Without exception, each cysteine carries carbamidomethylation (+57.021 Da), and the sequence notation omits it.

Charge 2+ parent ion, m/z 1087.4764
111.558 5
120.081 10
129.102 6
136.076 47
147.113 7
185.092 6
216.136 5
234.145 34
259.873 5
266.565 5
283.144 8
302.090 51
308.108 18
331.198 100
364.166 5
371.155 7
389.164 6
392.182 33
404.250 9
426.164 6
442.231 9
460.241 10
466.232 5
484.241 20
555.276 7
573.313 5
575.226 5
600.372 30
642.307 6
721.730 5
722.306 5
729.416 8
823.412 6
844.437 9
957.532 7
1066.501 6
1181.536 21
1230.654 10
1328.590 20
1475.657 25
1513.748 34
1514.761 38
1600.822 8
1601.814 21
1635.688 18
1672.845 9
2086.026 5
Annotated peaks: {"y1": 147.113, "y2": 234.145, "y3": 331.198, "y4": 460.241, "y5": 573.313, "y7": 823.412, "y9": 1066.501, "y10": 1181.536, "y11": 1328.590, "y12": 1475.657, "y13": 1635.688, "b3": 392.182, "y1-H2O": 129.102, "y2-H2O": 216.136, "y4-H2O": 442.231, "int. PS": 185.092, "int. FC": 308.108, "int. DYF": 426.164, "immonium F": 120.081, "immonium Y": 136.076}
Potential peptides:
- IDYFCFFDQDSYLEPSK	0.99
Modifications: only the fixed ones
Error: +1.5 ppm
Intensity explained: 54%
Protein match: Glycosyltransferase 2-like domain-containing protein (BSQ49_04350, A0A3S6QNG0)
Protein positions: 91-107
Taxon: Liquorilactobacillus hordei

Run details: Proteolytic enzyme: trypsin. Tandem mass spectra were obtained on Q Exactive HF by means of HCD fragmentation.